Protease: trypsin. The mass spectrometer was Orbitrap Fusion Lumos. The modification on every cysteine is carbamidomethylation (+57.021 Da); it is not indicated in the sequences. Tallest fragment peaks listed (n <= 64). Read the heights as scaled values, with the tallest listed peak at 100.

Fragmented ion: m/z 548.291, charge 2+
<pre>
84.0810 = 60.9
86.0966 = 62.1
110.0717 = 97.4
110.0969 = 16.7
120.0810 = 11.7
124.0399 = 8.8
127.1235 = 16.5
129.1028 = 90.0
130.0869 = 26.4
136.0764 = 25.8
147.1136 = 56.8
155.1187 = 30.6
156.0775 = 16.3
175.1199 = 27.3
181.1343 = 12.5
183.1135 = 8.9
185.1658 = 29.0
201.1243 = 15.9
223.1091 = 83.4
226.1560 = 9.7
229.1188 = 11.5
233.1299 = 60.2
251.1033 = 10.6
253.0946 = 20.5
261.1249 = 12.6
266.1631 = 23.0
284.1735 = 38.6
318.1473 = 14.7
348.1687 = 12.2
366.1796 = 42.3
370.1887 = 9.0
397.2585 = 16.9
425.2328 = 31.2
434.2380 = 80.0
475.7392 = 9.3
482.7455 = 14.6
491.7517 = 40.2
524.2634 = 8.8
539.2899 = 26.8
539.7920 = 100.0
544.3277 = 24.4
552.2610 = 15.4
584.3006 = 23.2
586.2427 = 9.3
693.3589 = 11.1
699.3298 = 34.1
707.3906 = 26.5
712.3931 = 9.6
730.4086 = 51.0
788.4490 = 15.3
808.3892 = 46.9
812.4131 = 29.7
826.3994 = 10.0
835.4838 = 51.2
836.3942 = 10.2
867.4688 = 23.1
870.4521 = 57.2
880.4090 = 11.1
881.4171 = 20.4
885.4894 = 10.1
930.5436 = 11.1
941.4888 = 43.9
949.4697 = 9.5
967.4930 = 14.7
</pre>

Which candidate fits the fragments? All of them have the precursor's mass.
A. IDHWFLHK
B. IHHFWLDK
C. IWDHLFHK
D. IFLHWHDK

A, peptide IDHWFLHK. Matches among the b and y ions: 14 for A, 3 for B, 7 for C and 3 for D.

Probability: 99%
Matched peaks:
* 84.0810 = Imm-K-NH3
* 86.0966 = Imm-L/I
* 110.0717 = Imm-H
* 120.0810 = Imm-F
* 129.1028 = y1-H2O+
* 130.0869 = y1-NH3+
* 147.1136 = y1+
* 201.1243 = a2+
* 229.1188 = b2+
* 266.1631 = y2-H2O+
* 284.1735 = y2+
* 348.1687 = b3-H2O+
* 366.1796 = b3+
* 397.2585 = y3+
* 434.2380 = y6++
* 482.7455 = y7-H2O++
* 491.7517 = y7++
* 524.2634 = a4+
* 539.2899 = prec-H2O++
* 544.3277 = y4+
* 552.2610 = b4+
* 584.3006 = internal HWFL
* 586.2427 = internal DHWF
* 699.3298 = b5+
* 730.4086 = y5+
* 812.4131 = b6+
* 867.4688 = y6+
* 949.4697 = b7+